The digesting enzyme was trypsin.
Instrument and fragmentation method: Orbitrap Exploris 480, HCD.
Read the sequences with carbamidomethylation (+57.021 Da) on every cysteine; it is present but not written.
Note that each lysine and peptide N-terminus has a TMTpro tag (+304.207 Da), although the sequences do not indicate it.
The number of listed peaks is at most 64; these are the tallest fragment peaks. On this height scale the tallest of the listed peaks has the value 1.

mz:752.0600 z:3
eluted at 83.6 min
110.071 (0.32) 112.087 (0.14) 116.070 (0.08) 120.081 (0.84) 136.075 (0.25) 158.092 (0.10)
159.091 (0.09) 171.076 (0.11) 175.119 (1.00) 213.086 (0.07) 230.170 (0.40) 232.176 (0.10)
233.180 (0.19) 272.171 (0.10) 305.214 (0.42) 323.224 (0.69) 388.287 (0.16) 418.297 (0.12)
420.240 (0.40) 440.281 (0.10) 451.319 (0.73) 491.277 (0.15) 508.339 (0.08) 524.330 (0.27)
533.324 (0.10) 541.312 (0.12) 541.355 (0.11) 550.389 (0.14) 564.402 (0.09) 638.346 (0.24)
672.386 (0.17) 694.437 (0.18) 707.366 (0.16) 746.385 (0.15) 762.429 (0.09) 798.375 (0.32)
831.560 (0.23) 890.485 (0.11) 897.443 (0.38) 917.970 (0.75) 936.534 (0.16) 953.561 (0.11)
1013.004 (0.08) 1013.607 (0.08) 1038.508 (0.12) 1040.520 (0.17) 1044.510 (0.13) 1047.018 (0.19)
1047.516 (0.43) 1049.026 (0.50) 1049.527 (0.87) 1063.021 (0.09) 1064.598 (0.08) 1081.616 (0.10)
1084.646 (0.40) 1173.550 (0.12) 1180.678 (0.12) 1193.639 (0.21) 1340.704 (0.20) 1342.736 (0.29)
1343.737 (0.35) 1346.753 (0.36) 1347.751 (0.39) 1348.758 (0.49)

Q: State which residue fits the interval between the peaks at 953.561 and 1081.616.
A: A difference of 128.055 is observed; it matches glutamine (Q), residue mass 128.059.

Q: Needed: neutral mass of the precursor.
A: 2253.158 Da, which is the difference m/z − 1.00728 multiplied by 3.

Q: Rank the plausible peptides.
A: DAFCVFEQNQGLPLRR
Probability correct: 0.99

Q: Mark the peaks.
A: R-NH3 immonium (112.087); F immonium (120.081); y1-NH3 (158.092); y1 (175.119); cleaved tag (305.214); b1 (420.240); b2 (491.277); y4-NH3 (524.330); y9++ (541.312); y4 (541.355); b3 (638.346); y6-NH3 (694.437); precursor-NH3+++ (746.385); b4 (798.375); b5 (897.443); y15++ (917.970); y8-NH3 (936.534); y8 (953.561); b6 (1044.510); y9-NH3 (1064.598); y9 (1081.616); b7 (1173.550); y10-NH3 (1193.639); y11-NH3 (1340.704)

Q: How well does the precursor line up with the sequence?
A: Calc. m/z 752.0622, error -3.0 ppm.

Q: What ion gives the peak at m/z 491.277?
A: Assignment for m/z 491.277: b2, i.e. the first 2 residues (DA), charge 1+.